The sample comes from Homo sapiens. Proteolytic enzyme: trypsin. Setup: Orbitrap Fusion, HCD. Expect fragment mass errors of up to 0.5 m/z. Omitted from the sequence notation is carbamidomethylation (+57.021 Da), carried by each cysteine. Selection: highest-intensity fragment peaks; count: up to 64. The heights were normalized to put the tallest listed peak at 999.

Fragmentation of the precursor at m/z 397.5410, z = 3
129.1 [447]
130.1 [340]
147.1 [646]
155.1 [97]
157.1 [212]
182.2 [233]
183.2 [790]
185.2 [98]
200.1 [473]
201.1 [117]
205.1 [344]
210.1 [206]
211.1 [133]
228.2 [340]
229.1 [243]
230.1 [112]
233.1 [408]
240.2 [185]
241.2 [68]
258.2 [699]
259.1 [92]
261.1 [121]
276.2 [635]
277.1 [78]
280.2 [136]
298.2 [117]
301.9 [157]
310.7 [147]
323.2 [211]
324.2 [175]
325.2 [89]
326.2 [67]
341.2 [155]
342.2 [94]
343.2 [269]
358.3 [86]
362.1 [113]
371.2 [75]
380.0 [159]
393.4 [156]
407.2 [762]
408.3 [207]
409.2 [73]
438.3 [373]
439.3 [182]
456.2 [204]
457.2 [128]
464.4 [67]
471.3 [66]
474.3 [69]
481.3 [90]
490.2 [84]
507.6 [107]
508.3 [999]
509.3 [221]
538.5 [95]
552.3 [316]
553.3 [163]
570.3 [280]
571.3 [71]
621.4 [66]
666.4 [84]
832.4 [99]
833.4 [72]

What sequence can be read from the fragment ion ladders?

Precursor record: m/z 397.5410 | charge 3+ | neutral mass 1189.601 Da.

y ladder, read from the C-terminal end, beginning with water plus a proton (19.018):
y1 147.1: +128.1 = K/Q
y2 276.2: +129.1 = E
y3 407.2: +131.0 = M
y4 508.3: +101.1 = T
y5 621.4: +113.1 = L/I
From the last y ion to the whole peptide (MH+): 569.2 = a gap (residues unknown)

The b series goes from the N-terminus, and its starting value is a proton (1.007):
b2 228.2: +227.2 = possibly A + R, or K/Q + V, or L/I + N
b3 341.2: +113.0 = L/I
b4 456.2: +115.0 = D
b5 570.3: +114.1 = N

Partial sequence: <gap 227.2>LDNLTME(K/Q). Any L could be I.

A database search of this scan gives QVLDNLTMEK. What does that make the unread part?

227.2: QV, 227.127 by calculation
Calculated mass 1189.601 Da; observed 1189.601 Da.

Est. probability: 99%
Identified fragments: 147.1 (y1+); 276.2 (y2+); 407.2 (y3+); 508.3 (y4+); 621.4 (y5+); 228.2 (b2+); 341.2 (b3+); 456.2 (b4+); 570.3 (b5+); 129.1 (y1-H2O+); 258.2 (y2-H2O+); 490.2 (y4-H2O+); 832.4 (y7-H2O+); 210.1 (b2-H2O+); 438.3 (b4-H2O+); 552.3 (b5-H2O+); 200.1 (a2+); 408.3 (y3+ iso1); 509.3 (y4+ iso1); 571.3 (b5+ iso1)